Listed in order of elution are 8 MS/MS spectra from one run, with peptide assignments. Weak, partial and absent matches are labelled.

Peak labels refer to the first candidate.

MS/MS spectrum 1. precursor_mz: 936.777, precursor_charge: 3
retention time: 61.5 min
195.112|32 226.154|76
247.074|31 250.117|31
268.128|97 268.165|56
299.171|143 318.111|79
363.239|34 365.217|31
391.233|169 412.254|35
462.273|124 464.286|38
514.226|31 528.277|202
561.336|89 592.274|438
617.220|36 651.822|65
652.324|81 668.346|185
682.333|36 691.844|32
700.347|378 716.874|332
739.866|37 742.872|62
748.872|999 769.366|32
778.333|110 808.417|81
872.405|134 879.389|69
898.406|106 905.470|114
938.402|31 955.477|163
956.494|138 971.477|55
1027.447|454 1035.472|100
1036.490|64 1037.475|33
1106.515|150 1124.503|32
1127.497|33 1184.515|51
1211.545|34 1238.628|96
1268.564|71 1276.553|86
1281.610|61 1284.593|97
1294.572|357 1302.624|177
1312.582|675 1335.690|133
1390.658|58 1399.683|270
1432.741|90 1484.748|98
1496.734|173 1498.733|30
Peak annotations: [(592.274, "y6"), (778.333, "y8"), (879.389, "y9"), (1035.472, "y11"), (1106.515, "y12"), (1302.624, "y14"), (651.822, "y14(2+)"), (1399.683, "y15"), (700.347, "y15(2+)"), (1496.734, "y16"), (748.872, "y16(2+)"), (682.333, "b7"), (769.366, "b8"), (898.406, "b9"), (1027.447, "b10"), (514.226, "b10(2+)"), (1124.503, "b11"), (1211.545, "b12"), (1312.582, "b13"), (528.277, "y6-CH4SO"), (872.405, "y10-CH4SO"), (971.477, "y11-CH4SO"), (1238.628, "y14-CH4SO"), (1335.690, "y15-CH4SO"), (668.346, "y15-CH4SO(2+)"), (1432.741, "y16-CH4SO"), (716.874, "y16-CH4SO(2+)"), (739.866, "y16-H2O(2+)"), (1294.572, "b13-H2O"), (1284.593, "a13"), (195.112, "int. PP"), (226.154, "int. PK"), (268.165, "int. PVA"), (365.217, "int. PPVA"), (391.233, "int. PPPV"), (462.273, "int. PPPVA"), (464.286, "int. PPVAV"), (561.336, "int. PPPVAV"), (617.220, "int. PC[Propionamide]SEE"), (652.324, "y14(2+) M+1")]
Best match: AGGPKPC[Propionamide]SEEPSTPPPVAVGTGEPGGSM[Oxidation]K 50%; alternatively AGGPKPC[Propionamide]SEEPSTPPPVAVGTGEP[Oxidation]GGSMK 20%
Too few site-determining ions to place the modification firmly.

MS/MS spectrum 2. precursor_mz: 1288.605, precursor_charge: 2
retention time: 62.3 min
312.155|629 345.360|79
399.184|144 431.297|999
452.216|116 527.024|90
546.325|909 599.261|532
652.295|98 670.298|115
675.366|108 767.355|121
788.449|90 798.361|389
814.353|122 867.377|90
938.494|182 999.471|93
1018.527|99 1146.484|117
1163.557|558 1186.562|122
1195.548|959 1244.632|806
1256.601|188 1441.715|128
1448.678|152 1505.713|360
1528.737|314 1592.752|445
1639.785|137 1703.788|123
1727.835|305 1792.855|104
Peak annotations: [(431.297, "y4"), (546.325, "y5"), (675.366, "y6"), (788.449, "y7"), (1018.527, "y9"), (1244.632, "y11"), (1448.678, "y13"), (1505.713, "y14"), (1592.752, "y15"), (1195.548, "y23(2+)"), (1441.715, "y14-CH4SO"), (1528.737, "y15-CH4SO"), (1703.788, "y16-NH3"), (1727.835, "y17-CH4SO"), (1163.557, "y23-CH4SO(2+)"), (1186.562, "y23-H2O(2+)"), (767.355, "b8-H2O"), (1256.601, "parent-CH4SO(2+)"), (312.155, "int. PVD"), (399.184, "int. PVDS")]
Best match: SVPVDSAEAQSGGM[Oxidation]PEETLEN[Deamidated]GKVK 90%
PTMs: oxidation on M14 and deamidation on N21
Monoisotopic mass: 2575.1959 Da

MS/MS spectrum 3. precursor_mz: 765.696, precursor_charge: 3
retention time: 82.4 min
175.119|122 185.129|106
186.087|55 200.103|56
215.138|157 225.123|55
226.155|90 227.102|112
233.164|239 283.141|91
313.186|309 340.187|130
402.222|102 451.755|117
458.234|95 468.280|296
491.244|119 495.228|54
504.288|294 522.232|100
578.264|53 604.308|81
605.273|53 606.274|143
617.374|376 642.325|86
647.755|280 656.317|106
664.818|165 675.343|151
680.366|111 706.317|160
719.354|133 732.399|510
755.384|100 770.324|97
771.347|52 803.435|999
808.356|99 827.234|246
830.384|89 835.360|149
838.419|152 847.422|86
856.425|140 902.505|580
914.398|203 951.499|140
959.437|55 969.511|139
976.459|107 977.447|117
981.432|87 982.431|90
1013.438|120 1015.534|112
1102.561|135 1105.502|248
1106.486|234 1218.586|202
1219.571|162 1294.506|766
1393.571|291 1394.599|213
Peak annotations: [(504.288, "y4"), (617.374, "y5"), (732.399, "y6"), (803.435, "y7"), (402.222, "y7(2+)"), (902.505, "y8"), (451.755, "y8(2+)"), (808.356, "y15(2+)"), (914.398, "y17(2+)"), (226.155, "b2"), (468.280, "b4"), (680.366, "b6"), (1294.506, "b12"), (647.755, "b12(2+)"), (1393.571, "b13"), (664.818, "y12-H2O(2+)"), (227.102, "int. PE"), (340.187, "int. PEL")]
Best match: KPELPDGDN[Ammonia-loss]DDDVVADISNRK 35%

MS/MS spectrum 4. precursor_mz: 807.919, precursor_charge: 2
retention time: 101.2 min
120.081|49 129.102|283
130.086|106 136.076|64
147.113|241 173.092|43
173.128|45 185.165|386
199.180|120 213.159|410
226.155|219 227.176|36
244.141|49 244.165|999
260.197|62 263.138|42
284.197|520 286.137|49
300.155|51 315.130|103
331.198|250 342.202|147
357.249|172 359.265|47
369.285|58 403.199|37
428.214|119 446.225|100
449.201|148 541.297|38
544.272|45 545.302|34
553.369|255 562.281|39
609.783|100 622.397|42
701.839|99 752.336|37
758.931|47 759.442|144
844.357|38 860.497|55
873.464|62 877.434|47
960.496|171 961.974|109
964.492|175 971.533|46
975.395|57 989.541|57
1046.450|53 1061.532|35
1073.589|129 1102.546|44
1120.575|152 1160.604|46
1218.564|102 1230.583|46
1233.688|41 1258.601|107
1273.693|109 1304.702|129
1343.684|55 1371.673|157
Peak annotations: [(147.113, "y1"), (244.165, "y2"), (357.249, "y3"), (553.369, "y5"), (1218.564, "y10"), (609.783, "y10(2+)"), (701.839, "y12(2+)"), (213.159, "b2"), (284.197, "b3"), (1258.601, "b11"), (1371.673, "b12"), (129.102, "y1-H2O"), (130.086, "y1-NH3"), (226.155, "y2-H2O"), (622.397, "y6-H3PO4"), (860.497, "y8-H3PO4"), (989.541, "y9-H3PO4"), (1120.575, "y10-H3PO4"), (1304.702, "y12-H3PO4"), (964.492, "b9-H3PO4"), (1160.604, "b11-H3PO4"), (1273.693, "b12-H3PO4"), (185.165, "a2"), (1343.684, "a12"), (758.931, "parent-H3PO4(2+)")]
Best match: IVALMETHS[Phospho]PVLPK 98%
PTMs: phosphorylation on S9
Monoisotopic mass: 1613.8252 Da

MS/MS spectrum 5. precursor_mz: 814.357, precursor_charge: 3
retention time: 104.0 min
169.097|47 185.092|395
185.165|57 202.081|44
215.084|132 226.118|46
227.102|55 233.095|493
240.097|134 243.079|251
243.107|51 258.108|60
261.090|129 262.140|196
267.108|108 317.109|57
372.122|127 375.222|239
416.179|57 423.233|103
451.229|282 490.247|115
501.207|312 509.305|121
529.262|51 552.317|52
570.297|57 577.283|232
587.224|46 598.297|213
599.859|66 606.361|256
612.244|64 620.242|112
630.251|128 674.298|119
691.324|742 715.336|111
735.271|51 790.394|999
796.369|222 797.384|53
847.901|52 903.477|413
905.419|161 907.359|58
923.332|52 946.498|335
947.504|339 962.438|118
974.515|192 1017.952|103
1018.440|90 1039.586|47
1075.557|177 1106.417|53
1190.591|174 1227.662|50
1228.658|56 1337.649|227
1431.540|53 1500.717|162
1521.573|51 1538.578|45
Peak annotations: [(262.140, "y2"), (375.222, "y3"), (490.247, "y4"), (577.283, "y5"), (691.324, "y6"), (790.394, "y7"), (903.477, "y8"), (974.515, "y9"), (1075.557, "y10"), (1190.591, "y11"), (1337.649, "y12"), (1500.717, "y13"), (847.901, "y15(2+)"), (905.419, "y16(2+)"), (962.438, "y17(2+)"), (261.090, "b2"), (1538.578, "b13"), (674.298, "y6-NH3"), (1017.952, "y18-NH3(2+)"), (243.079, "b2-H2O"), (372.122, "b3-H2O"), (923.332, "b8-H2O"), (1521.573, "b13-NH3"), (233.095, "a2"), (202.081, "int. NS"), (240.097, "int. EQ-H2O"), (243.107, "int. QN"), (258.108, "int. EQ"), (317.109, "int. NSD"), (416.179, "int. VNSD")]
Best match: EMEQNN[Deamidated]GHYFDTAIVNSDLDK 98%
PTMs: deamidation on N6
Monoisotopic mass: 2440.0489 Da

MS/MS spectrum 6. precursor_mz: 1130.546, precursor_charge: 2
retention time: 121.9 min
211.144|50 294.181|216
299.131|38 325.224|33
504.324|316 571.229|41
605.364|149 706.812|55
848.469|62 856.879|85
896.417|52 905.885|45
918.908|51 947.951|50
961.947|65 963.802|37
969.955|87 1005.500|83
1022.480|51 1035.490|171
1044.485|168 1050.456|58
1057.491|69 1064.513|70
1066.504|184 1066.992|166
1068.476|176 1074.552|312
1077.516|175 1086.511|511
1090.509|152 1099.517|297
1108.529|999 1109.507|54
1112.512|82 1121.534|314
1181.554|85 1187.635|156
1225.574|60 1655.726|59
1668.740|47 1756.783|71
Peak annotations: [(294.181, "y2"), (504.324, "y4"), (605.364, "y5"), (1112.512, "y10"), (1225.574, "y11"), (1005.500, "y18(2+)"), (1035.490, "b9"), (1655.726, "b15"), (1756.783, "b16"), (1121.534, "parent-H2O(2+)")]
Best match: YSTNTQIQVLPEGGETPIFK and a calcium ion in place of two protons (+37.947 Da), position not fixed by the fragments 40%

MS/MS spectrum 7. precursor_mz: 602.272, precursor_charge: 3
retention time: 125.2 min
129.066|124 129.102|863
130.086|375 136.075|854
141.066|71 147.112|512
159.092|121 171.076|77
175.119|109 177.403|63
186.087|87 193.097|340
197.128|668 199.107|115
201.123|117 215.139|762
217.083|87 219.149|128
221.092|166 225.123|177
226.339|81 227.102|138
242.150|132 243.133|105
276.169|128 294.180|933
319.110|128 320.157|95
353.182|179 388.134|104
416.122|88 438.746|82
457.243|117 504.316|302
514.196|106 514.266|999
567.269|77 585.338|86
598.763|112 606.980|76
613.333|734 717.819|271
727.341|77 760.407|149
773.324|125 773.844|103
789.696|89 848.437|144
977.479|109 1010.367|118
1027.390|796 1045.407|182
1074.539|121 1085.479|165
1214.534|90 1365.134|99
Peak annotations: [(147.112, "y1"), (294.180, "y2"), (457.243, "y3"), (514.266, "y4"), (613.333, "y5"), (760.407, "y6"), (1085.479, "y9"), (1214.534, "y10"), (717.819, "y12(2+)"), (243.133, "b2"), (1045.407, "b9"), (129.102, "y1-H2O"), (130.086, "y1-NH3"), (276.169, "y2-H2O"), (598.763, "y10-H2O(2+)"), (773.324, "y13-NH3(2+)"), (225.123, "b2-H2O"), (353.182, "b3-H2O"), (1027.390, "b9-H2O"), (215.139, "a2"), (186.087, "int. QG"), (193.097, "int. GY-CO"), (217.083, "int. ES"), (221.092, "int. GY"), (242.150, "int. LQ"), (320.157, "int. VGY"), (136.075, "Y immonium")]
Best match: ELQGYESTDFVGYFK with a sodium ion in place of a proton (+21.982 Da) (unlocalised) 90%

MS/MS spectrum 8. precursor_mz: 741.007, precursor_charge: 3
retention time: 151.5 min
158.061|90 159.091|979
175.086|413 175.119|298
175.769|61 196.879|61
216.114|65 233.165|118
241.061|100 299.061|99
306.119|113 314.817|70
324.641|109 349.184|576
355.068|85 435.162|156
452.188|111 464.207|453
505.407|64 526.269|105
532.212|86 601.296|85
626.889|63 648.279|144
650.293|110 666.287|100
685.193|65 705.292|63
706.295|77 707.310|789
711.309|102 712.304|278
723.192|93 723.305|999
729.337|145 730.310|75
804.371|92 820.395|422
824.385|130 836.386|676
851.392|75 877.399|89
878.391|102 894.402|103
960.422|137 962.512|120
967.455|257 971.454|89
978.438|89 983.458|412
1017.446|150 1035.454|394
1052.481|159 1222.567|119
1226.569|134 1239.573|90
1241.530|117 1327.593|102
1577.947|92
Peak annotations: [(175.119, "y1"), (349.184, "y3"), (464.207, "y4"), (666.287, "y5"), (723.305, "y6"), (836.386, "y7"), (983.458, "y8"), (1226.569, "y10"), (1327.593, "y11"), (452.188, "b4"), (894.402, "b8"), (1052.481, "b10"), (648.279, "y5-H2O"), (324.641, "y5-H2O(2+)"), (705.292, "y6-H2O"), (306.119, "b3-NH3"), (435.162, "b4-NH3"), (532.212, "b5-NH3"), (729.337, "b7-H2O"), (730.310, "b7-NH3"), (877.399, "b8-NH3"), (978.438, "b9-NH3"), (1035.454, "b10-NH3"), (601.296, "int. PPTFTG"), (159.091, "W immonium")]
Best match: QGHEPPTFTGWFLGW[Oxidation]DSSR 65%; alternatively QGHEPPTFTGW[Oxidation]FLGWDSSR 10%
Too few site-determining ions to place the modification firmly.

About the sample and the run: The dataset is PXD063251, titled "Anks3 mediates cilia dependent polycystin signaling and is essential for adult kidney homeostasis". The sample was prepared from Mus musculus. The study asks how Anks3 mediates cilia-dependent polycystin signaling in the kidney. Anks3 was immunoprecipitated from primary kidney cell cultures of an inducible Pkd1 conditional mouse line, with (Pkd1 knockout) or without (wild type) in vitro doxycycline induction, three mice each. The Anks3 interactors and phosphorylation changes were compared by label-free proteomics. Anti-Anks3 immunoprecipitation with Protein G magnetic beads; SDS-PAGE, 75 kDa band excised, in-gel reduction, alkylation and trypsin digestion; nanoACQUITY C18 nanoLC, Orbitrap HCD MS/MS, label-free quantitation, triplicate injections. Sample details: strain: Pkd1 flox/flox; Pax8rtTA; TetOCre; material: primary kidney cell culture; extract: anti-Anks3 immunoprecipitate, 75 kDa gel band. Protease for the digest: trypsin. Analysis was carried out on Q Exactive Plus.